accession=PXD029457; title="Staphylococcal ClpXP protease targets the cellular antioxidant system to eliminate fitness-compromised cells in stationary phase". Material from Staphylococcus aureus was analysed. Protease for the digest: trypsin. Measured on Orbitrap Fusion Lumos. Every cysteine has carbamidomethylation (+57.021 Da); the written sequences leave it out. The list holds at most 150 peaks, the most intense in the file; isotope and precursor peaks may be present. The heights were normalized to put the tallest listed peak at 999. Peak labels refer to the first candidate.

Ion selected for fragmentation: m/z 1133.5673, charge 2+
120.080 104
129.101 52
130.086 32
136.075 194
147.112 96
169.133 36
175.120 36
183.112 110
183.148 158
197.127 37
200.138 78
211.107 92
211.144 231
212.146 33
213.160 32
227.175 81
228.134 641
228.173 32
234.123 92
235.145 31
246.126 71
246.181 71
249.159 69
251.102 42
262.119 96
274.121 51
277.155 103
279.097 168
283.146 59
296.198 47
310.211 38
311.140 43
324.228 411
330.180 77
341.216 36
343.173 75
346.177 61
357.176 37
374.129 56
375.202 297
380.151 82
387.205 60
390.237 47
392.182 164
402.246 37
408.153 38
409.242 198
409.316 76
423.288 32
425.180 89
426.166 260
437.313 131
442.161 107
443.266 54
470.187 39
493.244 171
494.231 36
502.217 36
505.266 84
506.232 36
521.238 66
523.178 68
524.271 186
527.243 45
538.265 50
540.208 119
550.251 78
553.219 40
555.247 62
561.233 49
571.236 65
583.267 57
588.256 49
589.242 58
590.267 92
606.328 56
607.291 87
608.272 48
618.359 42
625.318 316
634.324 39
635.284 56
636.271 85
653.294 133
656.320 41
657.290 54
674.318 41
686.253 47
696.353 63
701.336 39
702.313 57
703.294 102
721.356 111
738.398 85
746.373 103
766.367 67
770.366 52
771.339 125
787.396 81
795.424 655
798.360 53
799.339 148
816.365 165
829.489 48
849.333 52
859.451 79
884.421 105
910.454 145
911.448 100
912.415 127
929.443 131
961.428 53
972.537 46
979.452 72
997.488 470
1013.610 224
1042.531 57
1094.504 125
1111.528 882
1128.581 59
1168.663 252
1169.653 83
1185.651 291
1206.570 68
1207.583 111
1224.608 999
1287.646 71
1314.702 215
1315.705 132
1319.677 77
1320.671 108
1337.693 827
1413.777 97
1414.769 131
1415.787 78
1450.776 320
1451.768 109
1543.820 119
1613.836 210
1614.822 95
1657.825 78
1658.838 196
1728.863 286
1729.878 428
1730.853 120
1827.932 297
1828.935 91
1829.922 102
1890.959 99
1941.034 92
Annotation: 120.08 is imm. F; 129.10 is y1-H2O; 130.09 is y1-NH3; 136.08 is imm. Y; 147.11 is y1; 200.14 is a2; 211.11 is b2-NH3; 227.18 is LL internal; 228.13 is b2; 234.12 is NF-CO internal; 246.18 is y2; 249.16 is YL-CO internal; 251.10 is YD-CO internal; 262.12 is NF internal; 277.16 is YL internal; 279.10 is YD internal; 283.15 is FY-CO internal; 311.14 is FY internal; 341.22 is LLN internal; 374.13 is NSDG internal; 375.20 is b3; 390.24 is YLL internal; 392.18 is DYL internal; 409.24 is y3; 425.18 is NFY internal; 426.17 is FYD internal; 442.16 is YDY internal; 505.27 is DYLL internal; 521.24 is b4-NH3; 524.27 is y4; 538.27 is b4; 540.21 is NFYD internal; 555.25 is YDYL internal; 625.32 is y5; 635.28 is b5-H2O; 636.27 is b5-NH3; 653.29 is b5; 738.40 is y6; 795.42 is y7; 799.34 is b6-NH3; 816.37 is b6; 910.45 is y8; 912.42 is b7-NH3; 929.44 is b7; 997.49 is y9; 1042.53 is b8; 1094.50 is y10-NH3; 1111.53 is y10; 1207.58 is y11-NH3; 1224.61 is y11; 1319.68 is y12-H2O; 1320.67 is y12-NH3; 1337.69 is y12; 1450.78 is y13; 1451.77 is y13+i; 1613.84 is y14; 1728.86 is y15; 1729.88 is y15+i
Best match: LNFYDYLLLNSDGLTDYVK
Posterior probability: 99%
Close rivals: none found
Modifications: none
Chemical formula: C106H156N22O33
Monoisotopic mass: 2265.1205 Da
Precursor mass error: -0.2 ppm
Intensity explained: 58%
Cleavages seen: 17 of 18
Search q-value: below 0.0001
Precursor neutral mass: 2265.120 Da
Order not fixed by the main ion series: L1-N2